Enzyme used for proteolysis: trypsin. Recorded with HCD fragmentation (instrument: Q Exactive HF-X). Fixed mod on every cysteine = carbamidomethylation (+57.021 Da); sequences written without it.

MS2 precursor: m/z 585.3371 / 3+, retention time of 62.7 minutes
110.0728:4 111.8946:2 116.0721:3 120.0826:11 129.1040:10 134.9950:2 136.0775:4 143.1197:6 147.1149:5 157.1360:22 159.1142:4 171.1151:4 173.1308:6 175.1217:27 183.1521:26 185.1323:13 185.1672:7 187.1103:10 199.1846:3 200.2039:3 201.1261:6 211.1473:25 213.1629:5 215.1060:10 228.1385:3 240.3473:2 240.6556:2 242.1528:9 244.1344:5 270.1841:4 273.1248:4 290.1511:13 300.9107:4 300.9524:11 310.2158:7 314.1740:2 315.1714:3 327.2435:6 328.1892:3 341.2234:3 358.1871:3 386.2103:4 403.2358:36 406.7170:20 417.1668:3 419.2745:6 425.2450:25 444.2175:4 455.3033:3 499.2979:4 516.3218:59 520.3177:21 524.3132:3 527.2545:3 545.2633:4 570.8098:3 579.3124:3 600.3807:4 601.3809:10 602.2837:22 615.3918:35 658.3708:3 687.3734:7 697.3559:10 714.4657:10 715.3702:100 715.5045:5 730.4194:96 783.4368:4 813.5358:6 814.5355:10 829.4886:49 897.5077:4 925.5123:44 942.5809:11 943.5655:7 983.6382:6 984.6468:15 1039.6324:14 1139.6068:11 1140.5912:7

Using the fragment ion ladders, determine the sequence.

The precursor at m/z 585.3371, charge 3+, has a neutral mass of 1752.989 Da.

Take water plus a proton (19.018) as the start and read the y series from the C-terminus:
y1 175.1217: +156.1039 = R
y2 290.1511: +115.0294 = D
y3 403.2358: +113.0847 = L/I
y4 516.3218: +113.0860 = L/I
y5 615.3918: +99.0700 = V
y6 730.4194: +115.0276 = D
y7 829.4886: +99.0692 = V
y8 942.5809: +113.0923 = L/I
y9 1039.6324: +97.0515 = P
Subtracting the last y ion from MH+: 714.36 = a gap that this step does not resolve

Start at 1.007 (a proton) and follow the b series from the N-terminus:
b2 244.1344: +243.1271 = a gap that could be D + K, or R + S
b3 315.1714: +71.0370 = A
b4 444.2175: +129.0461 = E
b5 545.2633: +101.0458 = T
b6 602.2837: +57.0204 = G
b7 715.3702: +113.0865 = L/I
b9 925.5123: +210.1421 = a gap that could be L/I + P
b11 1139.6068: +214.0945 = a gap that could be D + V

Combined: <gap 243.1271>AETGLPLVDVLLDR. These steps give only the mass of each gap. Any L could be I.

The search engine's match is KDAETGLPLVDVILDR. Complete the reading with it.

243.1271 Da is KD, whose residues add up to 243.122.
The peptide's calculated mass is 1752.962 Da.

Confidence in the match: 0.99
Ion assignments: 175.1217 = y1; 290.1511 = y2; 403.2358 = y3; 516.3218 = y4; 615.3918 = y5; 730.4194 = y6; 829.4886 = y7; 942.5809 = y8; 1039.6324 = y9; 520.3177 = y9(2+); 244.1344 = b2; 315.1714 = b3; 444.2175 = b4; 545.2633 = b5; 602.2837 = b6; 715.3702 = b7; 358.1871 = b7(2+); 406.7170 = b8(2+); 925.5123 = b9; 1139.6068 = b11; 273.1248 = y2-NH3; 386.2103 = y3-NH3; 499.2979 = y4-NH3; 527.2545 = b5-H2O; 697.3559 = b7-H2O; 687.3734 = a7; 143.1197 = internal GL-CO; 171.1151 = internal GL; 183.1521 = internal LP-CO; 185.1672 = internal LV-CO; 187.1103 = internal VD-CO; 211.1473 = internal LP; 213.1629 = internal LV; 215.1060 = internal VD; 310.2158 = internal PLV; 314.1740 = internal VDV; 328.1892 = internal LVD; 417.1668 = internal DAET; 425.2450 = internal PLVD; 524.3132 = internal PLVDV